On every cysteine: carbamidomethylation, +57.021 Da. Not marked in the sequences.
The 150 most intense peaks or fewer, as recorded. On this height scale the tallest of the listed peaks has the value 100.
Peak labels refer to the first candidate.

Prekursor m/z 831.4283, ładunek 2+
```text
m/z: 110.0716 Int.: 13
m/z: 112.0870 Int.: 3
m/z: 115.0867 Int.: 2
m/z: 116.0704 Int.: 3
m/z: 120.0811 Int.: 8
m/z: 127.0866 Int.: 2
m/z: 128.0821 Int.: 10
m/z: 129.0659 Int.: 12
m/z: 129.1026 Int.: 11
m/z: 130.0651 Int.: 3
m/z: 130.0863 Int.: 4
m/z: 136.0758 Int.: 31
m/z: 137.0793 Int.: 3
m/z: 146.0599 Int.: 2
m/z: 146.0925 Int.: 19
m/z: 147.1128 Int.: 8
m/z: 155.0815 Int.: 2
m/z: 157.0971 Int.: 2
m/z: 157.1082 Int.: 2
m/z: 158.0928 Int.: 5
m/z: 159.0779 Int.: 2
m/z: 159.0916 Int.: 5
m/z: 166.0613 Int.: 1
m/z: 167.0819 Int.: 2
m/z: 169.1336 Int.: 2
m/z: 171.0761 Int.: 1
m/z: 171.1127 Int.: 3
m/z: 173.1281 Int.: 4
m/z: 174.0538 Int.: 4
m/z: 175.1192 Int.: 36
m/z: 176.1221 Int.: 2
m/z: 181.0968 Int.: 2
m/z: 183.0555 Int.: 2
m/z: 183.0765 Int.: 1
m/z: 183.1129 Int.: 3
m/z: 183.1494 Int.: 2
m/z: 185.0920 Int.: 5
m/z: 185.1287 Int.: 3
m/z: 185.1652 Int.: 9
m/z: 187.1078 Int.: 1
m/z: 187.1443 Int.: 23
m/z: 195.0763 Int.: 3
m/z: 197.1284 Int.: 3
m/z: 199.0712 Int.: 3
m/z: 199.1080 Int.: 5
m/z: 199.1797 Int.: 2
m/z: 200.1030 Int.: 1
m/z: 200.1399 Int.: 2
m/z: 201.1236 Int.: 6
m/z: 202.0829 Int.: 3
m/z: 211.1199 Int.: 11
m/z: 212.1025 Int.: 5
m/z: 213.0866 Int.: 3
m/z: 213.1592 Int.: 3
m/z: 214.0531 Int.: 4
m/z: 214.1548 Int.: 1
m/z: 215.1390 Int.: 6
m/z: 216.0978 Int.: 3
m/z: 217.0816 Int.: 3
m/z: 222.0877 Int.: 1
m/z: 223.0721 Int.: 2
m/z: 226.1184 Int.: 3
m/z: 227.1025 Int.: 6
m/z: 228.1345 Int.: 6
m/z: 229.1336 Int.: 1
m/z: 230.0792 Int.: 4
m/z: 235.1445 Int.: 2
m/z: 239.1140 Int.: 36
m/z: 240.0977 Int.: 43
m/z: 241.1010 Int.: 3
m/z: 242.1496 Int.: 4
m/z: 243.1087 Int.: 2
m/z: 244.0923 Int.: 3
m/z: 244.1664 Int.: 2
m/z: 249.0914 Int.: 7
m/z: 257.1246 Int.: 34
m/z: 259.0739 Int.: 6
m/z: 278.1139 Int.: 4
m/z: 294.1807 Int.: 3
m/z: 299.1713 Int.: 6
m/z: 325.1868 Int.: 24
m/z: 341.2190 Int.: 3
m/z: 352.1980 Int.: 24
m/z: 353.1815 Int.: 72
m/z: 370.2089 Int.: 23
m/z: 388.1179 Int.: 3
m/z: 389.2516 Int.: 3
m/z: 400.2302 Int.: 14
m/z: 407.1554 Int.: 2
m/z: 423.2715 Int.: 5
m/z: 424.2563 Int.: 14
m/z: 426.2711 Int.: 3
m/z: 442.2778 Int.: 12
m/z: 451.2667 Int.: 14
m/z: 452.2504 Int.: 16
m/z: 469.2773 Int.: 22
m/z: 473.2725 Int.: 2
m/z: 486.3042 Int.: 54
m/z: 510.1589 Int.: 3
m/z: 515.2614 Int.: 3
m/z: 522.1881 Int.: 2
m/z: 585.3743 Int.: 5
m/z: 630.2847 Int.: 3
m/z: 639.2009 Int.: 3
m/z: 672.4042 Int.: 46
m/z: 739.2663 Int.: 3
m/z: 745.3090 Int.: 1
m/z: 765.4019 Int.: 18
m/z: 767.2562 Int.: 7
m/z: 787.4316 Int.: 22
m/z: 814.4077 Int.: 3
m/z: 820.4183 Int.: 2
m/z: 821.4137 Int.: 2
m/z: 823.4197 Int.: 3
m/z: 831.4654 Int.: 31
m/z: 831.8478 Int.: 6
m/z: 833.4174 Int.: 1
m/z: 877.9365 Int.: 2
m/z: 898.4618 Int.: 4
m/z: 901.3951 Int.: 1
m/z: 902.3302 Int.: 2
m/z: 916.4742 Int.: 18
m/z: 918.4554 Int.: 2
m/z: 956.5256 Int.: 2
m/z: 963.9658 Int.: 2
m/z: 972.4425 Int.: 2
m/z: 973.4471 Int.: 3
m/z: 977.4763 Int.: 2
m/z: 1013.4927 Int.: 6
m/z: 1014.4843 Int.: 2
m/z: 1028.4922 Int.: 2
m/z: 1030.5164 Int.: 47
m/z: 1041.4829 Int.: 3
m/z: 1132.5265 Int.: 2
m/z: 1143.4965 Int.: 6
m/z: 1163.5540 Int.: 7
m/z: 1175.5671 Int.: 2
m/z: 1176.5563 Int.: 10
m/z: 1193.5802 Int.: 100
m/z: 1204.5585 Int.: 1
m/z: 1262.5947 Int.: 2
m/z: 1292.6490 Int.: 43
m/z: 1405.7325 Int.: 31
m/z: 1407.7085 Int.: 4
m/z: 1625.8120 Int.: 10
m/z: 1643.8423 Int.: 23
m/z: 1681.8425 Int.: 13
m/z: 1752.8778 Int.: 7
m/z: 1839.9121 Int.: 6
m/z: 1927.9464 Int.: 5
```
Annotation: [(175.1192, "y1"), (389.2516, "y3"), (486.3042, "y4"), (585.3743, "y5"), (672.4042, "y6"), (787.4316, "y7"), (916.4742, "y8"), (1030.5164, "y9"), (1193.5802, "y10"), (1292.6490, "y11"), (1405.7325, "y12"), (257.1246, "b2"), (370.2089, "b3"), (469.2773, "b4"), (1176.5563, "b10"), (157.1082, "y1-H2O"), (158.0928, "y1-NH3"), (898.4618, "y8-H2O"), (1013.4927, "y9-NH3"), (1175.5671, "y10-H2O"), (239.1140, "b2-H2O"), (240.0977, "b2-NH3"), (352.1980, "b3-H2O"), (353.1815, "b3-NH3"), (451.2667, "b4-H2O"), (452.2504, "b4-NH3"), (972.4425, "b8-H2O"), (169.1336, "VP-CO internal"), (171.1127, "PT-CO internal"), (181.0968, "PT-H2O internal"), (185.1652, "LV-CO internal"), (187.1078, "SV internal"), (187.1443, "TL-CO internal"), (197.1284, "VP internal"), (199.1080, "PT internal"), (213.1592, "LV internal"), (214.1548, "QL-CO internal"), (215.1390, "TL internal"), (216.0978, "NE-CO internal"), (242.1496, "QL internal"), (244.0923, "NE internal"), (278.1139, "YN internal"), (341.2190, "QLV internal"), (407.1554, "YNE internal"), (112.0870, "immonium R-NH3"), (136.0758, "immonium Y"), (137.0793, "immonium Y isotope"), (176.1221, "y1 isotope"), (241.1010, "b2-NH3 isotope"), (973.4471, "b8-H2O isotope")]
Peptide matches:
1) QQLVYNEDSVPTLR (99%)
PTMs: none | Calculated mass: 1660.8420 Da | Mass error: -0.0 ppm | Intensity explained: 62% | Bonds covered: 11 of 13 | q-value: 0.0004 | Protein match: Protein DENND6A (LOC118277527, A0A2H1WWP8) | Residues: 96-109 | Protein's organism: Spodoptera frugiperda | Measured neutral mass: 1660.842 Da

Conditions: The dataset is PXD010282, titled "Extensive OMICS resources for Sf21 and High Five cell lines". The study's record names Spodoptera frugiperda and Trichoplusia ni. Recorded for this sample: strain: Sf21; material: cells; extract: tryptic peptides, high pH reversed-phase prefractionated; method: MaxQuant Andromeda peak list, HCD FTMS. Digested with trypsin. The software merged each recognised isotope cluster into one peak at charge 1.